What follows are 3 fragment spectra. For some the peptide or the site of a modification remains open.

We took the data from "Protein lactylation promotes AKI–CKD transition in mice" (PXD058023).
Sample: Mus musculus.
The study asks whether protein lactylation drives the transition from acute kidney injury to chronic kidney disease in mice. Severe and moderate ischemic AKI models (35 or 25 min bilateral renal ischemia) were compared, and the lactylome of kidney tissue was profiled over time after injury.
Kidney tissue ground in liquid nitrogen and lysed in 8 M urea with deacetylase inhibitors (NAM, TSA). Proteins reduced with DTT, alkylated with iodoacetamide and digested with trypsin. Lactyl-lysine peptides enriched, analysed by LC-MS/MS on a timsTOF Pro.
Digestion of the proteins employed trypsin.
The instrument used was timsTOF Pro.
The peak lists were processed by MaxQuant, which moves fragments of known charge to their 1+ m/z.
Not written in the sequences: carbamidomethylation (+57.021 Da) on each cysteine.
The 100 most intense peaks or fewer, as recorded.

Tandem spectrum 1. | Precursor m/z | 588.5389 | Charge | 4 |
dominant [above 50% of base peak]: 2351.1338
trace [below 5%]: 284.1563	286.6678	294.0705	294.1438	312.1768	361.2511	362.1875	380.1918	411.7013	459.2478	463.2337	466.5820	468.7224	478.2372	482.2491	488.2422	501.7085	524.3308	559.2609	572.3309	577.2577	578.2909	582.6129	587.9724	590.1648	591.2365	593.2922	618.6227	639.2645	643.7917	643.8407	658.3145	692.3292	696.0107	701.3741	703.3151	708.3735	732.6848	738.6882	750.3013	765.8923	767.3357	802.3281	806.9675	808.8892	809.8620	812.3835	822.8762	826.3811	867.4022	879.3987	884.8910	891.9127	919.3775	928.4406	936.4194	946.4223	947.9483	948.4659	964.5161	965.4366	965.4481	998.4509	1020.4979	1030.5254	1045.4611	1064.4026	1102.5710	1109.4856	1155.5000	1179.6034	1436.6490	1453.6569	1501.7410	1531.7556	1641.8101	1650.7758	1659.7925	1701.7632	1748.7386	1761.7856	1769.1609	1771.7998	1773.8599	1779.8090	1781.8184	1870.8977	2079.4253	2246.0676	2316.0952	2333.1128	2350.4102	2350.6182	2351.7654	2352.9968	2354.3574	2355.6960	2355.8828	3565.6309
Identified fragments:
mz,ion
286.6678,y4^2
312.1768,y2
362.1875,b3-H2O
380.1918,b3
459.2478,y3
463.2337,b4-H2O
572.3309,y4
578.2909,b5
701.3741,y5
708.3735,y10^2
919.3775,b8-NH3
1650.7758,b13
1659.7925,y12
1761.7856,b14-H2O
1773.8599,y13
1779.8090,b14
1870.8977,y14
2351.1338,prec
Candidates, best first:
1) HELTPNEDEK(hib)QDKEIFHR [0.25]
2) HELTPNEDEKQDK(hib)EIFHR [0.15]
3) another sequence or form [0.60]

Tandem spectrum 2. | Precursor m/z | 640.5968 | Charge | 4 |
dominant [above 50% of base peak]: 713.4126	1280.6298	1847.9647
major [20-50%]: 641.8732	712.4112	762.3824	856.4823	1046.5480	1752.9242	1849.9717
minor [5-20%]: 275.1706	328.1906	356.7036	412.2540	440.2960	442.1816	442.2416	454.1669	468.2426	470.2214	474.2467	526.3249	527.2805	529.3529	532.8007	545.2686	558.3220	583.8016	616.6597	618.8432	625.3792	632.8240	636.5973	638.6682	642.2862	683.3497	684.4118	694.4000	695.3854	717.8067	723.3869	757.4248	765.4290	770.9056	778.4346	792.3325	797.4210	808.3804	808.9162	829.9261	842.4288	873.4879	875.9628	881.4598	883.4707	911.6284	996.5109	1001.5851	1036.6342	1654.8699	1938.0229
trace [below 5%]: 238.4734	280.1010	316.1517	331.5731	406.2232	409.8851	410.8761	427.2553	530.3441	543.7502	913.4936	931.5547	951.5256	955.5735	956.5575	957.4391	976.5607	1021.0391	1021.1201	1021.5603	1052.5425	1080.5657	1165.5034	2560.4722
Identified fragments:
mz,ion
356.7036,b7^2
412.2540,LVAQ internal
440.2960,b4
442.2416,y9^2
616.6597,y16^3
625.3792,b6
683.3497,y7
684.4118,a7
694.4000,b7-H2O
695.3854,b7-NH3
712.4112,b7
762.3824,y13-NH3^2
770.9056,y13^2
778.4346,y8-H2O
873.4879,b15-H2O^2
875.9628,y15^2
883.4707,y9
996.5109,y18^2
1001.5851,b10-H2O
1847.9647,y16
Candidates, best first:
1) RLVAQGSPPLK(hib)EWQSLAGPHSSK [0.35]
2) another sequence or form [0.65]

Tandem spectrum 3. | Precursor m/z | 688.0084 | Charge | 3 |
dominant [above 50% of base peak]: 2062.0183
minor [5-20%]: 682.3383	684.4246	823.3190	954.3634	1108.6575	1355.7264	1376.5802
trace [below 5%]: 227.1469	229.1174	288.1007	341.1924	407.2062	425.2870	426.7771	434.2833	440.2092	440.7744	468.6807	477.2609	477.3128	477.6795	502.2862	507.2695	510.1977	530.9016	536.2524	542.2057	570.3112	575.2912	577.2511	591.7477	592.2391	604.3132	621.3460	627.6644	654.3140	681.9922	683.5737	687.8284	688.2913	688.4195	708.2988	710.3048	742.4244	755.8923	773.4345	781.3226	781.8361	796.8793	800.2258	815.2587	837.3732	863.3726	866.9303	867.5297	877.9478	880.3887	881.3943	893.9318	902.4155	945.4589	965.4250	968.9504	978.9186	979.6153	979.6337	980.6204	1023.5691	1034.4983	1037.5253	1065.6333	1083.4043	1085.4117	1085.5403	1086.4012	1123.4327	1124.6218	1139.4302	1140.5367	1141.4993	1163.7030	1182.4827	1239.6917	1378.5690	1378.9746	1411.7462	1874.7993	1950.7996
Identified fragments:
mz,ion
407.2062,y3
440.7744,b7^2
468.6807,y8-H2O^2
477.6795,y8^2
536.2524,y4
542.2057,y9^2
591.7477,y10^2
681.9922,prec-H2O^3
682.3383,prec-NH3^3
684.4246,b5
708.2988,y6
796.8793,y13^2
823.3190,y7
893.9318,b15^2
902.4155,y15-NH3^2
954.3634,y8
979.6153,b8
980.6204,b8 M+1
1083.4043,y9
1108.6575,b9
1182.4827,y10
1239.6917,b10
1378.5690,y12
1411.7462,b12
2062.0183,prec
Candidates, best first:
1) IKVEK(hib)PVVEMDGDEMTR [0.75]
2) IK(hib)VEKPVVEMDGDEMTR [0.10]